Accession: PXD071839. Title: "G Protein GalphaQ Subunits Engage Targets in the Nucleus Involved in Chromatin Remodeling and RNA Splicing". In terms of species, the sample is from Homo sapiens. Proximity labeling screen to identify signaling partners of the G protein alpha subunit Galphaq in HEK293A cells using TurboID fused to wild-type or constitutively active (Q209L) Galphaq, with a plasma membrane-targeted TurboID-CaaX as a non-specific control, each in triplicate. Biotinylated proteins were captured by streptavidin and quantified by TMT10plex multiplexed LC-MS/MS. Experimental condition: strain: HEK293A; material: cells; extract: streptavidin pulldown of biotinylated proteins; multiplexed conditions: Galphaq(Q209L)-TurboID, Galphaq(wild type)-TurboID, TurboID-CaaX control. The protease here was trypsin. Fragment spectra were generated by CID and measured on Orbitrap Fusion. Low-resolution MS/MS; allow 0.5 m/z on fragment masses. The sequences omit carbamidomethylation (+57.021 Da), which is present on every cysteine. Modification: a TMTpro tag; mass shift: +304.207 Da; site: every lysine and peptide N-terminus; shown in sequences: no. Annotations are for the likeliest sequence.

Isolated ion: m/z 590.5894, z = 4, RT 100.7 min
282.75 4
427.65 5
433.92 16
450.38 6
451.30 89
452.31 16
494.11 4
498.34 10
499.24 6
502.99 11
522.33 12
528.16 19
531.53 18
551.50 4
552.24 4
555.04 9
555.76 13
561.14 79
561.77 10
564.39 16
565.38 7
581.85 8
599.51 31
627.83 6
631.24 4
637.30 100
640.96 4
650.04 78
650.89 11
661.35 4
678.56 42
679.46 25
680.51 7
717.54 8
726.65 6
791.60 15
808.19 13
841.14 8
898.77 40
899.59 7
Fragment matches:
- 451.30: y1
- 564.39: y2
- 282.75: y2^2
- 502.99: y6^2
- 531.53: y7^2
- 650.04: b6^2
- 678.56: b7^2
- 791.60: b9^2
- 841.14: b10^2
- 898.77: b11^2
- 661.35: y3-H2O
- 522.33: y7-H2O^2
- 640.96: b6-H2O^2
- 565.38: y2 13C
Interpretation: M(ox)EGDLKGPEVDIK 99%
Modified residues: oxidation on M1
Monoisotopic mass: 2358.3286 Da
Intensity explained: 45%
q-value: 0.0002
From protein: Neuroblast differentiation-associated protein AHNAK (AHNAK, Q09666)
Precursor neutral mass: 2358.328 Da
Stretches of unproven order: M1-K6, P8-E9